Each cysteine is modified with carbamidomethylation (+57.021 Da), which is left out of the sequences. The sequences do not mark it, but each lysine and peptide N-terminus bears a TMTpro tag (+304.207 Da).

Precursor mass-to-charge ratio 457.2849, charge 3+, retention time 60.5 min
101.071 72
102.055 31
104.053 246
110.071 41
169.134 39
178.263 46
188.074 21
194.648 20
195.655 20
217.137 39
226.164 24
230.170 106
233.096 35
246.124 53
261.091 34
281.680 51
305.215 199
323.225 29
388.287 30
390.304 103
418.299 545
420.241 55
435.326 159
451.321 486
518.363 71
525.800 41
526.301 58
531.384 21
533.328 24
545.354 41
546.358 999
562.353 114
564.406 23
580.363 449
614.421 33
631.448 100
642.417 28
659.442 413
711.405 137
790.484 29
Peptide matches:
- AGLLMEK: 90%
Mass error: +2.4 ppm | Neutral mass: 1368.833 Da
Peak labels:
ion	m/z
Imm-E	102.055
Imm-M	104.053
y1++	226.164
internal-ME-CO	233.096
internal-ME	261.091
y2-H2O++	281.680
whole tag	305.215
y1+	451.321
a3+	518.363
b3+	546.358
y2-H2O+	562.353
y2+	580.363
a4+	631.448
b4+	659.442
y3+	711.405
b5+	790.484

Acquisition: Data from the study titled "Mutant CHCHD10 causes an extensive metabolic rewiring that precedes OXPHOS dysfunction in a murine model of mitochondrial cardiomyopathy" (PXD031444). Organism of origin: Mus musculus. Conditions of this sample: material: heart. The proteins had been digested by trypsin. Recorded with HCD fragmentation (instrument: Orbitrap Fusion Lumos).